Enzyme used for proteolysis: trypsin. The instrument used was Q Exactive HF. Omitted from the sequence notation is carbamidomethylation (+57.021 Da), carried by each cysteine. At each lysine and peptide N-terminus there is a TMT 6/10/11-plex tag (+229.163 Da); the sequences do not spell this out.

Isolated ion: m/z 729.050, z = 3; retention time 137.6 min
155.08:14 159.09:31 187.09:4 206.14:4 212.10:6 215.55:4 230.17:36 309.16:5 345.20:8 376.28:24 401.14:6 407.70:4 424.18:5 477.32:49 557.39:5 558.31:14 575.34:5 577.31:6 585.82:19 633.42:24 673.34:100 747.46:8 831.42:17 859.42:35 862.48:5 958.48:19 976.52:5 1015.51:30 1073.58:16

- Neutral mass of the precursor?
  Take the m/z, subtract 1.00728, multiply what remains by 3, and you get 2184.128 Da.

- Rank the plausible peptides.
  DVNDWVGPPNDNGVTK
P(correct): 0.99

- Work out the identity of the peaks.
  376.28 → y(1)
477.32 → y(2)
633.42 → y(4)
747.46 → y(5)
862.48 → y(6)
976.52 → y(7)
1073.58 → y(8)
585.82 → y(9)++
345.20 → b(1)
558.31 → b(3)
673.34 → b(4)
859.42 → b(5)
958.48 → b(6)
1015.51 → b(7)
577.31 → y(9)-NH3++
831.42 → a(5)
155.08 → int. GP
212.10 → int. PN
309.16 → int. PPN
424.18 → int. PPND
159.09 → imm. W
230.17 → tag ion

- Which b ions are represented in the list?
  b1, b3, b4, b5, b6 and b7.